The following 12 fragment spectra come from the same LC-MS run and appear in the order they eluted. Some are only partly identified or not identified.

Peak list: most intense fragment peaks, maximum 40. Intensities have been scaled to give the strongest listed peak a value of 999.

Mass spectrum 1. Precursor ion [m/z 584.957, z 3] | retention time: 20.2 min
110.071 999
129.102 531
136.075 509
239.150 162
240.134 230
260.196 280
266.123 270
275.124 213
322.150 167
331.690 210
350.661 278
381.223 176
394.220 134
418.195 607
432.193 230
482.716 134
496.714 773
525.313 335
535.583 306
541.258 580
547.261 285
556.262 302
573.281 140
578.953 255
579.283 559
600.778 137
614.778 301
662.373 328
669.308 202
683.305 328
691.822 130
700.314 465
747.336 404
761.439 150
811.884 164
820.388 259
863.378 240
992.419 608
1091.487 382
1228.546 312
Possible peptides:
  FRHDSGYEVHHQKL [0.99]
From protein: Amyloid-beta precursor protein (APP, P05067); Cleavage: one end was not made by the enzyme; Residues the ladder does not order: F1-D4, K13-L14
Labelled peaks: 110.071 immonium H; 136.075 immonium Y; 260.196 y(2); 266.123 HQ internal; 275.124 HH internal; 322.150 b(5)(2+); 331.690 y(5)(2+); 350.661 b(6)(2+); 381.223 y(6)(2+); 394.220 HQK internal; 432.193 b(7)(2+); 496.714 b(8)(2+); 525.313 y(4); 556.262 b(4); 578.953 precursor-H2O(3+); 579.283 precursor-NH3(3+); 614.778 b(10)(2+); 662.373 y(5); 683.305 b(11)(2+); 700.314 b(6); 747.336 b(12)(2+); 761.439 y(6); 863.378 b(7); 992.419 b(8); 1091.487 b(9); 1228.546 b(10)

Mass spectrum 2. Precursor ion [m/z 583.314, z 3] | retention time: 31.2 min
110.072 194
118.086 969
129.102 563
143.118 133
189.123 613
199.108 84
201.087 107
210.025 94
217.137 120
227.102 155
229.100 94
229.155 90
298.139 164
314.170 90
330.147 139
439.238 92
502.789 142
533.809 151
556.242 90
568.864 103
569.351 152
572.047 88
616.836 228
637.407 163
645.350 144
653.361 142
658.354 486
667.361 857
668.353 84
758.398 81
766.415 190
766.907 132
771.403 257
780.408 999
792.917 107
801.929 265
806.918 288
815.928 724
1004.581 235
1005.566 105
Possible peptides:
  GAIVRQKNHPMTPEAV [0.90]
From protein: Peroxisomal multifunctional enzyme type 2 (HSD17B4, P51659); Cleavage: one end was not made by the enzyme; Residues the ladder does not order: G1-H9, P10-M11, P13-E14
Labelled peaks: 110.072 immonium H; 118.086 y(1); 189.123 y(2); 199.108 TP internal; 201.087 EA internal; 227.102 PE internal; 229.100 PM internal; 298.139 PEA internal; 330.147 PMT internal; 502.789 b(9)(2+); 556.242 PMTPE internal; 616.836 b(11)(2+); 658.354 b(12)-H2O(2+); 667.361 b(12)(2+); 771.403 b(14)-H2O(2+); 780.408 b(14)(2+); 801.929 y(14)-NH3(2+); 806.918 b(15)-H2O(2+); 815.928 b(15)(2+); 1004.581 b(9)

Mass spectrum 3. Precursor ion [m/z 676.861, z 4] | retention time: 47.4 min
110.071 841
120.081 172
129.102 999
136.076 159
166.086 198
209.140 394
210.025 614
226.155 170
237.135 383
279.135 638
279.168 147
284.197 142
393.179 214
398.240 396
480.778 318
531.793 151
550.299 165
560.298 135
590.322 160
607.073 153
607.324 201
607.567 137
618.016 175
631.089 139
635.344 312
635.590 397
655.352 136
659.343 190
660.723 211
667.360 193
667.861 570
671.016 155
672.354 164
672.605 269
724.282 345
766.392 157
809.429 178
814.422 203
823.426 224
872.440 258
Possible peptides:
  HVENEDKKGVQLQTHPNVDKKLF with an M+1 precursor [0.90]
From protein: Coatomer subunit delta (ARCN1, P48444); Residues the ladder does not order: H1-V2, E3-D6, K8-H15, P16-K20
Labelled peaks: 110.071 immonium H; 120.081 immonium F; 166.086 y(1); 209.140 a(2); 237.135 b(2); 279.168 y(2); 398.240 GVQL internal; 480.778 y(8)(2+); 618.016 y(16)(3+); 655.352 y(11)-NH3(2+); 660.723 y(17)(3+); 672.354 precursor-NH3(4+); 672.605 precursor-NH3(4+)+i; 724.282 b(6); 766.392 b(20)(3+); 872.440 b(15)(2+)

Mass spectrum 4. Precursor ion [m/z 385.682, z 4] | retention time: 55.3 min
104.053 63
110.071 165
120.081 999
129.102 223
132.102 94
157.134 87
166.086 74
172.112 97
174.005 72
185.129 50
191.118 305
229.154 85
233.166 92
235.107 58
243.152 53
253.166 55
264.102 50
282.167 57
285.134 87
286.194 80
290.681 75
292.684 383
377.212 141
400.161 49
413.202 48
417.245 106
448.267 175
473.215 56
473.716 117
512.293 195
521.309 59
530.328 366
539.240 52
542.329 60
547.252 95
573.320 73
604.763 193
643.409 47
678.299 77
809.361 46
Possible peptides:
  IAFDFHKEC[Carbamidomethyl]KNM [0.98]
From protein: Phosphatidylinositol-3-phosphatase SAC1 (SACM1L, Q9NTJ5); Cleavage: one end was not made by the enzyme; Residues the ladder does not order: I1-A2, K7-K10, N11-M12
Labelled peaks: 104.053 immonium M; 110.071 immonium H; 120.081 immonium F; 157.134 a(2); 185.129 b(2); 264.102 y(2); 400.161 DFH internal; 473.716 y(7)(2+); 547.252 y(8)(2+); 604.763 y(9)(2+); 678.299 y(10)(2+); 809.361 y(6)

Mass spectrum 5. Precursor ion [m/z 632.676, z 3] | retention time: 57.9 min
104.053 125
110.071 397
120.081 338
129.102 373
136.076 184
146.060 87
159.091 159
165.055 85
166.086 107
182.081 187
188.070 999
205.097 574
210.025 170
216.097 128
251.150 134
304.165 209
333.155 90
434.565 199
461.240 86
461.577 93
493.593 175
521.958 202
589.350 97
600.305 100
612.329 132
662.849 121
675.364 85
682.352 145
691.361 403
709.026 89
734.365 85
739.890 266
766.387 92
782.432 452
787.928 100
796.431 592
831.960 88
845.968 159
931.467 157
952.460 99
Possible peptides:
  ITKSGTRVDHQTGPIVW with an M+1 precursor [0.90]
From protein: Glucose-6-phosphate isomerase (GPI, P06744); Residues the ladder does not order: I1-Q11
Labelled peaks: 110.071 immonium H; 159.091 immonium W; 205.097 y(1); 304.165 y(2); 612.329 b(11)(2+); 662.849 b(12)(2+); 682.352 b(13)-H2O(2+); 691.361 b(13)(2+); 739.890 b(14)(2+); 796.431 b(15)(2+); 845.968 b(16)(2+)

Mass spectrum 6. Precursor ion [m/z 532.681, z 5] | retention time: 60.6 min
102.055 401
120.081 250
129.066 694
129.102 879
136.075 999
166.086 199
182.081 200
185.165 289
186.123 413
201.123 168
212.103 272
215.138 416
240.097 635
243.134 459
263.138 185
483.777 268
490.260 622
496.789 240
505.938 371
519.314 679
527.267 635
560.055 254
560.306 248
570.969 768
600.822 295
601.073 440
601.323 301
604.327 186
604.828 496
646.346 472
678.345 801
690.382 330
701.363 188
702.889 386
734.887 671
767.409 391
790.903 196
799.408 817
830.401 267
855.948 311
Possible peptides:
  EQYGKIEVIEIM[Oxidation]TDRGSGKKRGF with an M+2 precursor [0.90]
Residues the ladder does not order: E1-V8, T13-D14, R15-G22
Labelled peaks: 102.055 a(1); 120.081 immonium F; 136.075 immonium Y; 166.086 y(1); 186.123 GK internal; 215.138 IE-CO internal; 240.097 b(2)-H2O; 243.134 IE internal; 490.260 y(13)(3+); 496.789 y(9)(2+); 570.969 y(15)(3+); 604.828 y(11)(2+); 646.346 y(12)-CH4SO(2+); 678.345 y(12)(2+); 701.363 b(6)-H2O; 702.889 y(13)-CH4SO(2+); 734.887 y(13)(2+); 767.409 y(14)-CH4SO(2+); 799.408 y(14)(2+); 830.401 b(7)-H2O; 855.948 y(15)(2+)

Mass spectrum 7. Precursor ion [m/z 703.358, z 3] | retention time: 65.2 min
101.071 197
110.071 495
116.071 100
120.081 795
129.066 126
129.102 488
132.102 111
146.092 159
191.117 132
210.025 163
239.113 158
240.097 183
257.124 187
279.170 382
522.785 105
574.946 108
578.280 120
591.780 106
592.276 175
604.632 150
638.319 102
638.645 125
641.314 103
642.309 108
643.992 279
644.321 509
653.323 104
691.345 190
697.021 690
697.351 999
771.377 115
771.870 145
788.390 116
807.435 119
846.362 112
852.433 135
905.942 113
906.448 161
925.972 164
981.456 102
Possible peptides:
  QQFKESDLSHVQN[Deamidated]KSAFL with an M+1 precursor [0.45]
  QQFKESDLSHVQNKSAFL with an M+2 precursor [0.35]
  QQFKESDLSHVQ[Deamidated]NKSAFL with an M+1 precursor [0.10]
From protein: Heterogeneous nuclear ribonucleoprotein R (HNRNPR, O43390)
Labelled peaks under the best match: 101.071 a(1); 110.071 immonium H; 120.081 immonium F; 132.102 y(1); 239.113 b(2)-H2O; 240.097 b(2)-NH3; 257.124 b(2); 279.170 y(2); 522.785 y(9)(2+); 591.780 b(10)-H2O(2+); 592.276 b(10)-NH3(2+); 641.314 b(11)-H2O(2+); 697.021 precursor-H2O(3+); 697.351 precursor-NH3(3+); 771.870 b(13)(2+); 788.390 y(14)(2+); 846.362 b(7)-NH3; 852.433 y(15)(2+); 905.942 b(16)-H2O(2+); 906.448 b(16)-NH3(2+); 925.972 y(16)(2+)

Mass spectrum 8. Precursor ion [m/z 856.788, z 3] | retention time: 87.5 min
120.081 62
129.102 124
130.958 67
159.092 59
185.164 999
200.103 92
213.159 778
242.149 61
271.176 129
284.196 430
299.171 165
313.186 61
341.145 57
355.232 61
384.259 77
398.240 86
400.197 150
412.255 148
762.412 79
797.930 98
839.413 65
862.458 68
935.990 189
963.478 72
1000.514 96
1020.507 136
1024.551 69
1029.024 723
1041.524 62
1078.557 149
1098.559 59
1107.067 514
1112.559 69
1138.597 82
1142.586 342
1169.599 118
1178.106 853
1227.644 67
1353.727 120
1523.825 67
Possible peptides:
  IVAAGVGEFEAGISKNGQTREHALL with an M+1 precursor [0.99]
Residues the ladder does not order: G12-I13, S14-K15, G17-L25
Labelled peaks: 120.081 immonium F; 185.164 a(2); 200.103 AAG internal; 213.159 b(2); 242.149 VAA internal; 284.196 b(3); 299.171 VAAG internal; 355.232 b(4); 384.259 a(5); 412.255 b(5); 762.412 y(14)(2+); 797.930 y(15)(2+); 862.458 y(16)(2+); 935.990 y(17)(2+); 1000.514 y(18)(2+); 1020.507 y(19)-NH3(2+); 1024.551 y(9); 1029.024 y(19)(2+); 1078.557 y(20)(2+); 1098.559 y(21)-NH3(2+); 1107.067 y(21)(2+); 1138.597 y(10); 1142.586 y(22)(2+); 1169.599 y(23)-NH3(2+); 1178.106 y(23)(2+); 1227.644 y(24)(2+); 1353.727 y(12); 1523.825 y(14)

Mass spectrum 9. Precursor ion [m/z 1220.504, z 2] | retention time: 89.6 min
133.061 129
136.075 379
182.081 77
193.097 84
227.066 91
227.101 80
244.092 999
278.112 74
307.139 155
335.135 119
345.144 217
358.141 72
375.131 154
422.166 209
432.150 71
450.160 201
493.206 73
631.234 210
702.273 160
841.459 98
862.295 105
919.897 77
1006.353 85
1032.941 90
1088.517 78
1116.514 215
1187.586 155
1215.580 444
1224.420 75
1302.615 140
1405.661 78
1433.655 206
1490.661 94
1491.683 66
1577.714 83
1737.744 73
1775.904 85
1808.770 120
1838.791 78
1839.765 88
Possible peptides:
  DQMPEPRYVVSMGSC[Carbamidomethyl]AN[Deamidated]GGGYY with an M+1 precursor [0.90]
From protein: NADH dehydrogenase [ubiquinone] iron-sulfur protein 7, mitochondrial (NDUFS7, O75251); Residues the ladder does not order: D1-Q2, P4-E5, P6-V9, N17-G20
Labelled peaks: 136.075 immonium Y; 182.081 y(1); 227.066 b(2)-NH3; 227.101 PE internal; 244.092 b(2); 278.112 GGY internal; 335.135 GGGY internal; 345.144 y(2); 358.141 MPE internal; 375.131 b(3); 631.234 y(6); 702.273 y(7); 862.295 y(8); 919.897 y(17)(2+); 1006.353 y(10); 1032.941 y(19)(2+); 1088.517 a(9); 1116.514 b(9); 1187.586 a(10); 1215.580 b(10); 1224.420 y(12); 1302.615 b(11); 1405.661 a(12); 1433.655 b(12); 1490.661 b(13); 1577.714 b(14); 1737.744 b(15); 1808.770 b(16); 1838.791 y(17)

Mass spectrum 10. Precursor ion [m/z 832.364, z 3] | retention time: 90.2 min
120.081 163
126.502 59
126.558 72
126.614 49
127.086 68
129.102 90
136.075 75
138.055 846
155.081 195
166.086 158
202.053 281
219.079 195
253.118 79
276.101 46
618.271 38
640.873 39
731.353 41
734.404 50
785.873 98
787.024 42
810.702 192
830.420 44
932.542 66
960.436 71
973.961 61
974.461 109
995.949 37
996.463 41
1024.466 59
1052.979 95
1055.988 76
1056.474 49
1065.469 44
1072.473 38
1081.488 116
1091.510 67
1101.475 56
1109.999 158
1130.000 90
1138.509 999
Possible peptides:
  AM[Oxidation]GGGGGASFDRAIEMERGNFGGSF with an M+1 precursor [0.90]
From protein: Heterogeneous nuclear ribonucleoprotein M (HNRNPM, P52272); Residues the ladder does not order: A1-M2, S9-D11, R12-E15, M16-G23
Labelled peaks: 120.081 immonium F; 155.081 b(2)-CH4SO; 166.086 y(1); 219.079 b(2); 253.118 y(2); 276.101 b(3); 785.873 y(14)(2+); 810.702 precursor-CH4SO(3+); 960.436 y(17)(2+); 995.949 y(18)(2+); 1024.466 y(19)(2+); 1052.979 y(20)(2+); 1072.473 y(21)-H2O(2+); 1081.488 y(21)(2+); 1101.475 y(10); 1109.999 y(22)(2+); 1130.000 y(23)-NH3(2+); 1138.509 y(23)(2+)

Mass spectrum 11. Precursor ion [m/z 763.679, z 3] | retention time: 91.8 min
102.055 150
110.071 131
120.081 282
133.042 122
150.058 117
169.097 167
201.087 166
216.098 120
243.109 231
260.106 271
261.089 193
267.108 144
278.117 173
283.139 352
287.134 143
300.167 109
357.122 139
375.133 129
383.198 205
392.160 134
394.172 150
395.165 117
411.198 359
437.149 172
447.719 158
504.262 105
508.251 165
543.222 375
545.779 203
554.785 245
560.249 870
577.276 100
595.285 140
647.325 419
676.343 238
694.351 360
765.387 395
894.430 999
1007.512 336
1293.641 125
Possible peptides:
  HEQLSVAEITNAC[Carbamidomethyl]FEPANQM [0.99]
Cleavage: one end was not made by the enzyme; Residues the ladder does not order: H1-E2, N11-A12, C13-E15, P16-A17
Labelled peaks: 102.055 immonium E; 110.071 immonium H; 120.081 immonium F; 133.042 immonium C(cam); 150.058 y(1); 169.097 PA internal; 201.087 AE internal; 216.098 TN internal; 243.109 NQ internal; 260.106 y(2)-H2O; 261.089 y(2)-NH3; 267.108 b(2); 278.117 y(2); 283.139 PAN internal; 287.134 TNA internal; 375.133 y(3)-NH3; 383.198 b(7)(2+); 392.160 y(3); 395.165 b(3); 411.198 PANQ internal; 437.149 C[Carbamidomethyl]FE internal; 447.719 b(8)(2+); 504.262 b(9)(2+); 508.251 b(4); 543.222 y(5)-NH3; 545.779 b(10)-H2O(2+); 554.785 b(10)(2+); 560.249 y(5); 577.276 b(5)-H2O; 595.285 b(5); 647.325 b(12)(2+); 676.343 b(6)-H2O; 694.351 b(6); 765.387 b(7); 894.430 b(8); 1007.512 b(9); 1293.641 b(12)

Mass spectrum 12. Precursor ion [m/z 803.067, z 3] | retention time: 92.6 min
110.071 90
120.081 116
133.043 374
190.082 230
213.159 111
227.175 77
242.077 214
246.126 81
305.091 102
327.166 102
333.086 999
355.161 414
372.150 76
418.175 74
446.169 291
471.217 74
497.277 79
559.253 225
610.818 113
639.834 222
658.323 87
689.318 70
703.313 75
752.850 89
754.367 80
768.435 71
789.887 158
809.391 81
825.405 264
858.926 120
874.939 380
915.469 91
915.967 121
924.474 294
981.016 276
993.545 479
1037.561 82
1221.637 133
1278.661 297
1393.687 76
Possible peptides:
  DGC[Carbamidomethyl]ILVVAANDGPMPQTREHLL with an M+1 precursor [0.99]
From protein: Elongation factor Tu, mitochondrial (TUFM, P49411); Residues the ladder does not order: D1-C3, P13-M14, P15-Q16, T17-L22
Labelled peaks: 110.071 immonium H; 133.043 immonium C(cam); 213.159 LV internal; 227.175 y(2)-H2O; 305.091 a(3); 327.166 PQT internal; 333.086 b(3); 372.150 AAND internal; 418.175 a(4); 446.169 b(4); 497.277 y(8)(2+); 559.253 b(5); 639.834 y(11)(2+); 658.323 b(6); 754.367 y(13)(2+); 768.435 y(6); 789.887 y(14)(2+); 825.405 y(15)(2+); 874.939 y(16)(2+); 915.469 y(17)-H2O(2+); 915.967 y(17)-NH3(2+); 924.474 y(17)(2+); 981.016 y(18)(2+); 993.545 y(8); 1037.561 y(19)(2+); 1221.637 y(10); 1278.661 y(11); 1393.687 y(12)

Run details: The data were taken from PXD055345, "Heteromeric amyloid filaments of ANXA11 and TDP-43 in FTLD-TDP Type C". In terms of species, the sample is from Homo sapiens. Experimental condition: material: prefrontal cortex, sarkosyl-insoluble filament extract; clinical group: FTLD-TDP type C; extract: sarkosyl-insoluble, chymotrypsin digest; fraction: 4. Peptides were generated by digestion with chymotrypsin. Fragmentation: HCD; instrument: Q Exactive Plus.